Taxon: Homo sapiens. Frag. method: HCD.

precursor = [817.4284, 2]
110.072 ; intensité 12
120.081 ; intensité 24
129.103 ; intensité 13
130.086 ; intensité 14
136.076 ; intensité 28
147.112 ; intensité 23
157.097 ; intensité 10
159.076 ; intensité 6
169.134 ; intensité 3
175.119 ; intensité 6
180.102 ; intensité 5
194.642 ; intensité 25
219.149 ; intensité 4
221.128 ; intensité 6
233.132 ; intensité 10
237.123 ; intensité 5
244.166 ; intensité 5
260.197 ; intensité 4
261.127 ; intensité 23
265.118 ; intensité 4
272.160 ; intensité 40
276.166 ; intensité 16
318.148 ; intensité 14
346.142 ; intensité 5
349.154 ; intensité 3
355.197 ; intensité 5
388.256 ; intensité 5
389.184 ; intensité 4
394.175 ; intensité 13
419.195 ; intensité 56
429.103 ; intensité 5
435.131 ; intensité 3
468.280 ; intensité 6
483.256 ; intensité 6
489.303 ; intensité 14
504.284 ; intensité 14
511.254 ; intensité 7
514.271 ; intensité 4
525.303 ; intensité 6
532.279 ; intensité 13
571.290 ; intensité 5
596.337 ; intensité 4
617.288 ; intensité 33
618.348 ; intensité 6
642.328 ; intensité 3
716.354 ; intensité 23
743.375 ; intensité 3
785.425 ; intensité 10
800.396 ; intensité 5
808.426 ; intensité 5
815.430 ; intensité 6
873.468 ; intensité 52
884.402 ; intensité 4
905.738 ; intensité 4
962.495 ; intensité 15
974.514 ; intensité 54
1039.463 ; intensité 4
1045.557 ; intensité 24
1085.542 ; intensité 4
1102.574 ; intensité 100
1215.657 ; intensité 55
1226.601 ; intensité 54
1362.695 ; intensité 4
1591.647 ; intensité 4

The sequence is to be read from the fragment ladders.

The precursor ion at m/z 817.4284 carries charge 2+, so its neutral mass is 1632.842 Da.

Reading the y ions from the C-terminus, with water plus a proton (19.018) as the start:
y1 147.112: +128.094 = K
y2 260.197: +113.085 = L/I
y3 388.256: +128.059 = Q
y4 489.303: +101.047 = T
y5 618.348: +129.045 = E
y 873.468: +255.120 = a stretch of undetermined residues
y 974.514: +101.046 = T
y 1045.557: +71.043 = A
y 1102.574: +57.017 = G
y 1215.657: +113.083 = L/I
y 1362.695: +147.038 = M(+15.99)
Step from the last y ion to MH+: 271.15 = a stretch of undetermined residues

The b ladder begins at 1.007 (a proton) and is read from the N-terminus:
b2 159.076: +158.069 = possibly A + S, or G + T (order not shown)
b3 272.160: +113.084 = L/I
b4 419.195: +147.035 = M(+15.99)
b5 532.279: +113.084 = L/I

Putting the steps together: [158.069]LM(ox)LGAT[255.120]ETQLK. This is not a full sequence. Each L may be isoleucine.

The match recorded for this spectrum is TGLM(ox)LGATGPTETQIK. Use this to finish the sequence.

158.069 = TG (calculated 158.069)
255.120 = GPT (calculated 255.122)
Its calculated mass is 1632.839 Da, and the precursor gives 1632.842.

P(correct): 99%
Fragment annotation:
mz,ion
129.10,y1-H2O
130.09,y1-NH3
147.11,y1
159.08,b2
233.13,int LM(ox)-CO
244.17,a3
260.20,y2
261.13,int LM(ox)
272.16,b3
318.15,int GLM(ox)
355.20,b4-CH4SO
388.26,y3
389.18,int M(ox)LGA
419.20,b4
468.28,b5-CH4SO
489.30,y4
504.28,a5
514.27,b5-H2O
525.30,b6-CH4SO
532.28,b5
571.29,b6-H2O
596.34,b7-CH4SO
618.35,y5
642.33,b7-H2O
743.38,b8-H2O
785.43,precursor-CH4SO²⁺
800.40,b9-H2O
808.43,precursor-H2O²⁺
873.47,y8
974.51,y9
1045.56,y10
1085.54,y11-NH3
1102.57,y11
1215.66,y12
1362.70,y13